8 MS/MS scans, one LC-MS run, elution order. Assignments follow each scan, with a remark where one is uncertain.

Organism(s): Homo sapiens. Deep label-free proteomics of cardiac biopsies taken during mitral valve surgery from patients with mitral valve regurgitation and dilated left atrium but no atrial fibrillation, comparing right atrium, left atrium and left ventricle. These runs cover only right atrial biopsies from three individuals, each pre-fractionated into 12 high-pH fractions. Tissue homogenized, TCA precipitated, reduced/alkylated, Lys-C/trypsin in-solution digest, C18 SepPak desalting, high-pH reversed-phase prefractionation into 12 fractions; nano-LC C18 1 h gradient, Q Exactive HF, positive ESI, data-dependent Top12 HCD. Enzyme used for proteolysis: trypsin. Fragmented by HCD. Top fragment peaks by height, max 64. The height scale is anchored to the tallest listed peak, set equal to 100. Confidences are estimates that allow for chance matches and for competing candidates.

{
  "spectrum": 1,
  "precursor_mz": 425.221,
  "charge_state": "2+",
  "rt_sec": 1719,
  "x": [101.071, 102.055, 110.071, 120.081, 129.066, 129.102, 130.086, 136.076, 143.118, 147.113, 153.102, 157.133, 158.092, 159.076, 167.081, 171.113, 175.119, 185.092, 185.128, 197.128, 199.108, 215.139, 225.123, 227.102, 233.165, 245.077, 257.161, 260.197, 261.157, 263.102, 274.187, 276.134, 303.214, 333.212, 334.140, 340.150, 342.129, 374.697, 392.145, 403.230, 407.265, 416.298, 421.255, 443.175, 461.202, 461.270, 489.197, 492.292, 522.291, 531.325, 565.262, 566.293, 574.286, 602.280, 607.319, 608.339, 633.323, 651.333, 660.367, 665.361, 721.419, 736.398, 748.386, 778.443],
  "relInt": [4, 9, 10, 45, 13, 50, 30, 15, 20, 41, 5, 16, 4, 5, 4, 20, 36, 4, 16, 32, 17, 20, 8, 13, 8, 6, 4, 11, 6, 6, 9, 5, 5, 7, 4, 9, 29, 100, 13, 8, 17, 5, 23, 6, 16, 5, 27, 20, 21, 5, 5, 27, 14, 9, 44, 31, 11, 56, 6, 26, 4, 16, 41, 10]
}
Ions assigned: {"147.113": "y1+ +K", "260.197": "y2+ +L", "407.265": "y3+ +F", "522.291": "y4+ +D", "651.333": "y5+ +E", "748.386": "y6+ +P", "374.697": "y6++", "199.108": "b2+ +TP", "443.175": "b4+ +ED", "129.102": "y1-H2O+", "130.086": "y1-NH3+", "633.323": "y5-H2O+", "171.113": "a2+", "342.129": "int PED", "392.145": "int EDF", "489.197": "int PEDF", "602.280": "int PEDFL", "102.055": "imm E", "120.081": "imm F"}
Proposed peptide: TPEDFLK 95%
Calculated mass: 848.4280 Da | Explained intensity: 50% | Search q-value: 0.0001
Apparently also in the isolation window: AGIFQSVK/2 at m/z 425.24, with b2+ 129.066, y3+ 333.212, y4+ 461.270, y5+ 608.339, y6+ 721.419, y7+ 778.443

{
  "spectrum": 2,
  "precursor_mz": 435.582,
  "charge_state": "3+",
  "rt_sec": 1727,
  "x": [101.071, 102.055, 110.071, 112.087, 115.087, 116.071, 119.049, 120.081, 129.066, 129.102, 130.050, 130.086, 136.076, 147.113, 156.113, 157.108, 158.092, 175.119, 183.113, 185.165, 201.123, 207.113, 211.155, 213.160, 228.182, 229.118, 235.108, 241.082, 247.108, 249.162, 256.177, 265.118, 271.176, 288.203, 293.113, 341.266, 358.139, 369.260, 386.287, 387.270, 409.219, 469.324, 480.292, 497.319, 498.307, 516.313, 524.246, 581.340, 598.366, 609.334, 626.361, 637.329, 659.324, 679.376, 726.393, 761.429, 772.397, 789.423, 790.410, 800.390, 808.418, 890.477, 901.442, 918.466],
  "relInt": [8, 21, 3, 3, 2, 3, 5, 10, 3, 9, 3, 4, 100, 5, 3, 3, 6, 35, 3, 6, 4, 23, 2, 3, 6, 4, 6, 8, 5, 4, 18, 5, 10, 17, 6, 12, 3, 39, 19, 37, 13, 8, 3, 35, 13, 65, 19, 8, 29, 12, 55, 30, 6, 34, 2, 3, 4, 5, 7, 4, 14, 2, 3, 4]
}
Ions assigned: {"175.119": "y1+ +R", "288.203": "y2+ +L", "387.270": "y3+ +V", "516.313": "y4+ +E", "679.376": "y5+ +Y", "808.418": "y6+ +E", "256.177": "b2+ +RV", "369.260": "b3+ +L", "497.319": "b4+ +Q", "249.162": "b4++", "626.361": "b5+ +E", "789.423": "b6+ +Y", "918.466": "b7+ +E", "157.108": "y1-H2O+", "158.092": "y1-NH3+", "271.176": "y2-NH3+", "498.307": "y4-H2O+", "790.410": "y6-H2O+", "120.081": "b2-NH3++", "480.292": "b4-NH3+", "609.334": "b5-NH3+", "772.397": "b6-NH3+", "901.442": "b7-NH3+", "228.182": "a2+", "341.266": "a3+", "469.324": "a4+", "598.366": "a5+", "761.429": "a6+", "890.477": "a7+", "185.165": "int VL-CO", "201.123": "int EV-CO", "213.160": "int VL", "229.118": "int EV", "265.118": "int EY-CO", "293.113": "int EY", "101.071": "imm Q", "102.055": "imm E", "112.087": "imm R-NH3", "136.076": "imm Y"}
Proposed peptide: RVLQEYEVLR 99%
Calculated mass: 1303.7248 Da | Explained intensity: 77% | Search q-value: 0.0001

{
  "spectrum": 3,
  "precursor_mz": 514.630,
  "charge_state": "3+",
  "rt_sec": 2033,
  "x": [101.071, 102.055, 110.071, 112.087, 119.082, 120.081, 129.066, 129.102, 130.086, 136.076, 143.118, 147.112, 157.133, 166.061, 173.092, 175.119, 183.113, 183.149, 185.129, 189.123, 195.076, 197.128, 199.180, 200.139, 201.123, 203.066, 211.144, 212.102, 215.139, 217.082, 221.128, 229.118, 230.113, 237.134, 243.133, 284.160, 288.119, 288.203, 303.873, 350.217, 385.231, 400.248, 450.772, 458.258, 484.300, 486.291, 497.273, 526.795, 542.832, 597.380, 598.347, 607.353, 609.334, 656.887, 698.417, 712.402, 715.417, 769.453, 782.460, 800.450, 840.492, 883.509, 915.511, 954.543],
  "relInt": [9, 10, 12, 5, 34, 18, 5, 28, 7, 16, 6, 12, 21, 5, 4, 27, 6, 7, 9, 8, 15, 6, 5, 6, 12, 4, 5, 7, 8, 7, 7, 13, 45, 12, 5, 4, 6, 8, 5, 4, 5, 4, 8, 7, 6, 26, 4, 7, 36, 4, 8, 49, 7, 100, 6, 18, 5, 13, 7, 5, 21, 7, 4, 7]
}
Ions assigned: {"175.119": "y1+ +R", "400.248": "y7++", "450.772": "y8++ +T", "486.291": "y9++ +A", "542.832": "y10++ +L", "607.353": "y11++ +E", "656.887": "y12++ +V", "230.113": "b2+ +TQ", "484.300": "y4-NH3+", "597.380": "y5-NH3+", "782.460": "y7-NH3+", "883.509": "y8-NH3+", "954.543": "y9-NH3+", "598.347": "y11-H2O++", "712.402": "y13-NH3++", "212.102": "b2-H2O+", "157.133": "int LA-CO", "173.092": "int AT", "185.129": "int LA", "201.123": "int VE-CO", "215.139": "int EL-CO", "229.118": "int VE", "243.133": "int EL", "101.071": "imm Q", "102.055": "imm E", "112.087": "imm R-NH3"}
Proposed peptide: TQVELATGQLGLRR 99%
Calculated mass: 1540.8685 Da | Explained intensity: 57% | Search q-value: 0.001

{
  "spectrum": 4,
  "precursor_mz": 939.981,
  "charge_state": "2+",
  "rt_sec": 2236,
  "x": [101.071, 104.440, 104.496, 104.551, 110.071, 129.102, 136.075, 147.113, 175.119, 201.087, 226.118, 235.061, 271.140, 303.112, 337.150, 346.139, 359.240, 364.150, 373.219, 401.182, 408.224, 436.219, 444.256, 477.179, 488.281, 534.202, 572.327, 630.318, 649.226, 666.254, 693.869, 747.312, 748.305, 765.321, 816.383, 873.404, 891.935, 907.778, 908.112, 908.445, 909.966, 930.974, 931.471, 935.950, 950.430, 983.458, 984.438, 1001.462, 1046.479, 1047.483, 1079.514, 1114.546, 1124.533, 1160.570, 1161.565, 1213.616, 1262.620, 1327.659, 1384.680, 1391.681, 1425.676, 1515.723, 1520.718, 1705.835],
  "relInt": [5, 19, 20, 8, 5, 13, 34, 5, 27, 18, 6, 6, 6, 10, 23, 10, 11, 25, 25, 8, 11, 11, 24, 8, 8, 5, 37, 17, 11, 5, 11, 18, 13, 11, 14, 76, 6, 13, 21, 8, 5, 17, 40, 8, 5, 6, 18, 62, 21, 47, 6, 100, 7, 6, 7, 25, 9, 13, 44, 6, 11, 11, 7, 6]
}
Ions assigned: {"175.119": "y1+ +R", "359.240": "y3+ +AI", "488.281": "y4+ +E", "572.327": "y9++", "693.869": "y11++ +QD", "1391.681": "b11+", "1520.718": "b12+ +E", "930.974": "precursor-H2O++", "931.471": "precursor-NH3++", "101.071": "imm Q", "136.075": "imm Y"}
Proposed peptide: YSLEQDIREKEEAIR 90%
Calculated mass: 1877.9483 Da | Explained intensity: 19% | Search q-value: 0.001

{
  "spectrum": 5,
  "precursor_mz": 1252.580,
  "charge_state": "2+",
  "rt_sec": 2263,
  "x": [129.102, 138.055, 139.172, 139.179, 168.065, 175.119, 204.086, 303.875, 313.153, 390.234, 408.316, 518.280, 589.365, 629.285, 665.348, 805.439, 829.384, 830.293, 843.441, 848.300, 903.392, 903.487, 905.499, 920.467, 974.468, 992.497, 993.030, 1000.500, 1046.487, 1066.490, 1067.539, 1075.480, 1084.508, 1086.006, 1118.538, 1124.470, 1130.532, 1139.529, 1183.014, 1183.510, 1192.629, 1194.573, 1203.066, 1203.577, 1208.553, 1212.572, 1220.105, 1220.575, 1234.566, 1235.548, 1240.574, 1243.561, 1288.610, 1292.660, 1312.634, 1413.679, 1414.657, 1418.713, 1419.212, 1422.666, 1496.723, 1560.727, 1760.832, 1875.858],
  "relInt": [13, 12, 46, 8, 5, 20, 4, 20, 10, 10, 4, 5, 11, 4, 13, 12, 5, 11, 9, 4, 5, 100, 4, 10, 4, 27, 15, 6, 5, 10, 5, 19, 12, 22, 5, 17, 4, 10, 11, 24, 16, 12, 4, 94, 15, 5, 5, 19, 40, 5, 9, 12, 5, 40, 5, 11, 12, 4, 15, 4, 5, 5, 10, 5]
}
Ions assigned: {"390.234": "y3+ +KDK", "805.439": "y7+", "920.467": "y8+ +D", "1067.539": "y9+ +F", "1312.634": "y12+ +SSA", "1413.679": "y13+ +T", "1560.727": "y14+ +M(ox)", "1760.832": "y16+ +SL", "1875.858": "y17+ +D", "629.285": "b6+", "129.102": "y1-H2O+", "1496.723": "y14-CH4SO+", "1220.575": "precursor-CH4SO++", "1243.561": "precursor-H2O++"}
Proposed peptide: DLNSQADSLM(ox)TSSAFDTSQVKDK 90%
Calculated mass: 2503.1384 Da | Explained intensity: 14% | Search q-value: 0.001

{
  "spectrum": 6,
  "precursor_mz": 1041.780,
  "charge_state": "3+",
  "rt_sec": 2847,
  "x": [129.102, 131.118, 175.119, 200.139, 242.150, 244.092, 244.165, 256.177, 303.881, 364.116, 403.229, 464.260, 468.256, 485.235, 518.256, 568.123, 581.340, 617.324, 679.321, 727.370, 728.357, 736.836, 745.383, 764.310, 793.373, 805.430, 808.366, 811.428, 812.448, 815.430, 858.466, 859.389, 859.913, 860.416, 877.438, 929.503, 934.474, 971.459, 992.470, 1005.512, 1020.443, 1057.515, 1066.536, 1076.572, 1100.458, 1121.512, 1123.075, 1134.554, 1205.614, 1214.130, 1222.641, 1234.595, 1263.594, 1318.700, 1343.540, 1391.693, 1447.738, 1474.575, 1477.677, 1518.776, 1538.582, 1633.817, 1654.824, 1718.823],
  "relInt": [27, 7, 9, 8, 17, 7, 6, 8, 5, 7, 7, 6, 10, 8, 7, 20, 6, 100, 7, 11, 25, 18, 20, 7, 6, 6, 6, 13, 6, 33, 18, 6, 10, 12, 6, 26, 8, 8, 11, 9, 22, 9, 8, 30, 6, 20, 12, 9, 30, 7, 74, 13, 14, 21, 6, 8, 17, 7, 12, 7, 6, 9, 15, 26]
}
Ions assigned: {"808.366": "y6+", "1538.582": "y11+", "256.177": "b2+ +RV", "468.256": "b4+ +PD", "581.340": "b5+ +I", "811.428": "b7+ +TE", "971.459": "b8+ +C(cam)", "679.321": "b11++ +KEE", "736.836": "b12++ +D", "793.373": "b13++ +I", "129.102": "y1-H2O+", "1343.540": "y10-CH4SO+", "1474.575": "y11-CH4SO+", "1020.443": "precursor-CH4SO+++"}
Proposed peptide: RVPDITEC(cam)KEEDIMC(cam)M(ox)YEAEM(ox)QWK 55%; alternatively RVPDITEC(cam)KEEDIM(ox)C(cam)MYEAEM(ox)QWK 30%
Positional isomers that this scan does not fully resolve.
Apparently also in the isolation window: VTTM(ox)DAELEFAIQPNTTGK/2 at m/z 1041.51, with y6+ 617.324, y7+ 745.383, b7+ 764.310, y8+ 858.466, y9+ 929.503, y10+ 1076.572, y11+ 1205.614, y12+ 1318.700, y13+ 1447.738, y14+ 1518.776

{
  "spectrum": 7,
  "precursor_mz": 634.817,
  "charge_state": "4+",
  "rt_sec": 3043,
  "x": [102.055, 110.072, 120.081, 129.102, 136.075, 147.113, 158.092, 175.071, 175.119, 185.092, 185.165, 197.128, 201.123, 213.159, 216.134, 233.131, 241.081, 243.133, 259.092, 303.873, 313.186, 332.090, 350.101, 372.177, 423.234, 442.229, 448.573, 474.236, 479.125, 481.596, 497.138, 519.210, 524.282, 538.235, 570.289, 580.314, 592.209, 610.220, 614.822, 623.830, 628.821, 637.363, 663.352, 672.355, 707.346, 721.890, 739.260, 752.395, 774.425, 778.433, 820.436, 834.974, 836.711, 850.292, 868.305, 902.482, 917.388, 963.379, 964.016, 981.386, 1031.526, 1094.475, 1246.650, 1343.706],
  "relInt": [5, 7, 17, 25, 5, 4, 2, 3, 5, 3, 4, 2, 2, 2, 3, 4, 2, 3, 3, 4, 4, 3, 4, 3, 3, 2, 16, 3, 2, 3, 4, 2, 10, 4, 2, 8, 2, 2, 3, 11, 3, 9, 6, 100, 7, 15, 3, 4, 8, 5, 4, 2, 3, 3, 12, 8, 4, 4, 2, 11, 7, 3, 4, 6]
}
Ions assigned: {"175.119": "y1+ +R", "423.234": "y3+ +FT", "524.282": "y4+ +T", "637.363": "y5+ +L", "774.425": "y6+ +H", "902.482": "y7+ +Q", "1031.526": "y8+ +E", "580.314": "y9++ +K", "1246.650": "y10+ +S", "623.830": "y10++", "1343.706": "y11+ +P", "672.355": "y11++", "448.573": "y11+++", "721.890": "y12++ +V", "481.596": "y12+++", "778.433": "y13++ +L", "834.974": "y14++ +L", "964.016": "y16++ +EE", "350.101": "b3+ +DSM(ox)", "497.138": "b4+ +M(ox)", "610.220": "b5+ +I", "739.260": "b6+ +E", "868.305": "b7+ +E", "981.386": "b8+ +L", "1094.475": "b9+ +L", "158.092": "y1-NH3+", "614.822": "y10-H2O++", "663.352": "y11-H2O++", "332.090": "b3-H2O+", "479.125": "b4-H2O+", "592.209": "b5-H2O+", "850.292": "b7-H2O+", "917.388": "b8-CH4SO+", "963.379": "b8-H2O+", "175.071": "a2+", "185.092": "int PS", "185.165": "int LV-CO", "197.128": "int VP", "213.159": "int LV", "216.134": "int SK", "241.081": "int EE-H2O", "243.133": "int IE", "259.092": "int EE", "313.186": "int PSK", "372.177": "int IEE", "442.229": "int PSKE", "519.210": "int M(ox)IEE", "570.289": "int PSKEQ", "707.346": "int PSKEQH", "102.055": "imm E", "110.072": "imm H", "120.081": "imm F"}
Proposed peptide: DSM(ox)M(ox)IEELLVPSKEQHLTFTR 99%
Calculated mass: 2535.2349 Da | Explained intensity: 85% | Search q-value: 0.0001

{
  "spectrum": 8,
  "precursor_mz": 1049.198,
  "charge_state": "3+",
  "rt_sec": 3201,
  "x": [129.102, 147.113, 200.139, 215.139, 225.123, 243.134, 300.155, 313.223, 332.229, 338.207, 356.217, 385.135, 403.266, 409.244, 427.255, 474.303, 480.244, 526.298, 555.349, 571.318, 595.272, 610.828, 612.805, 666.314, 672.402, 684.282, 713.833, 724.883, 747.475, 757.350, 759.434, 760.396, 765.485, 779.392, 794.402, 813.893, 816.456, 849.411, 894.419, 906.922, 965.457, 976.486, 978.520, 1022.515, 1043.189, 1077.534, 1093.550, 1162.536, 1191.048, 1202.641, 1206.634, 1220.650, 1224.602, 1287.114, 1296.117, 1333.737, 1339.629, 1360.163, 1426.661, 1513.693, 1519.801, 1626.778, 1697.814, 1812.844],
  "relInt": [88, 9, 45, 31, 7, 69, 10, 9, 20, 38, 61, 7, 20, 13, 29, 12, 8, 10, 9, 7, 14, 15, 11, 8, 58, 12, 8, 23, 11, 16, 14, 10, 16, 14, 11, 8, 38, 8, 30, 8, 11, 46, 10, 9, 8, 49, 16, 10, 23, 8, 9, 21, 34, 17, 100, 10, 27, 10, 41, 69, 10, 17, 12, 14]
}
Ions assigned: {"147.113": "y1+ +K", "332.229": "y3+ +GK", "403.266": "y4+ +A", "474.303": "y5+ +A", "672.402": "y7+ +PT", "759.434": "y8+ +S", "816.456": "y9+ +G", "976.486": "y10+ +C(cam)", "1077.534": "y11+ +T", "1224.602": "y12+ +F", "612.805": "y12++", "1339.629": "y13+ +D", "1426.661": "y14+ +S", "713.833": "y14++", "1513.693": "y15+ +S", "757.350": "y15++", "1626.778": "y16+ +L", "813.893": "y16++", "1697.814": "y17+ +A", "849.411": "y17++", "1812.844": "y18+ +D", "906.922": "y18++", "1162.536": "y23++", "1191.048": "y24++ +G", "1296.117": "y26++ +PI", "1360.163": "y27++ +K", "243.134": "b2+ +EL", "356.217": "b3+ +L", "427.255": "b4+ +A", "555.349": "b5+ +K", "765.485": "b7+ +PI", "1220.650": "b12+", "610.828": "b12++", "1333.737": "b13+ +I", "724.883": "b14++ +D", "1519.801": "b15+ +A", "760.396": "b15++", "129.102": "y1-H2O+", "1287.114": "y26-H2O++", "225.123": "b2-H2O+", "338.207": "b3-H2O+", "409.244": "b4-H2O+", "747.475": "b7-H2O+", "1202.641": "b12-H2O+", "215.139": "a2+", "1043.189": "precursor-H2O+++", "200.139": "int AK", "300.155": "int DAI", "313.223": "int LAK", "385.135": "int GPDD", "480.244": "int PIGPD", "526.298": "int PTAAGK", "595.272": "int PIGPDD"}
Proposed peptide: ELLAKPIGPDDAIDALSSDFTC(cam)GSPTAAGKK 99%
Calculated mass: 3144.5649 Da | Explained intensity: 90% | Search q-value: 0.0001